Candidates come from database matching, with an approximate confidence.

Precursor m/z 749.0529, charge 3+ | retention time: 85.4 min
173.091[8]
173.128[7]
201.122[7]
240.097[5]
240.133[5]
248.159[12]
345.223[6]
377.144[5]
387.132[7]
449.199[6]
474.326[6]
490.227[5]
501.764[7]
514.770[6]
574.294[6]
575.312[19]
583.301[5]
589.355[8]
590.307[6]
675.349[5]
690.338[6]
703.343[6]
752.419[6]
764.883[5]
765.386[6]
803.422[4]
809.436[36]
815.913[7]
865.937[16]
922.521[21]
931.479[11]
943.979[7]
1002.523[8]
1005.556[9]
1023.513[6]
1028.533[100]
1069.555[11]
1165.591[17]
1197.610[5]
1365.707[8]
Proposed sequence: LSGTGVTTYSLHPGAIDTELGR
Chance of being right: 99%
Not ruled out: none found
Elemental formula: C97H157N27O34
Calculated mass: 2244.1386 Da
Backbone bonds with an ion: 12 of 21
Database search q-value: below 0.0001
Organism: Mytilus edulis
Order not fixed by the main ion series: L1-S2, G3-T4, G5-V6, S10-L11, G14-A15, T18-E19, L20-R22
Matched peaks:
173.091[8] ?
173.128[7] a2
201.122[7] b2
240.097[5] ?
240.133[5] b3-18
248.159[12] ?
345.223[6] y3
377.144[5] ?
387.132[7] ?
449.199[6] ?
474.326[6] ?
490.227[5] ?
501.764[7] ?
514.770[6] y10^2
574.294[6] y11-18^2
575.312[19] y5
583.301[5] y11^2
589.355[8] ?
590.307[6] ?
675.349[5] ?
690.338[6] y6
703.343[6] ?
752.419[6] ?
764.883[5] y14^2
765.386[6] y14^2 iso1
803.422[4] y7
809.436[36] ?
815.913[7] ?
865.937[16] y16^2
922.521[21] ?
931.479[11] y9
943.979[7] y18^2
1002.523[8] ?
1005.556[9] ?
1023.513[6] ?
1028.533[100] y10
1069.555[11] ?
1165.591[17] y11
1197.610[5] ?
1365.707[8] y13
Probable co-eluting peptide: TAEQM(ox)LGYDLITK (2+, m/z 749.87): b2 173.091, y2 248.159, y4 474.326, y5 589.355, y6 752.419, y7 809.436, y8 922.521, y9 1069.555, y10 1197.610

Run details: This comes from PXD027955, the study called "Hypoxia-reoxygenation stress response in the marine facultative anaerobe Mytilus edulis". The sample was sourced from Mytilus edulis. Protease used: trypsin. For these measurements the instrument was Q Exactive.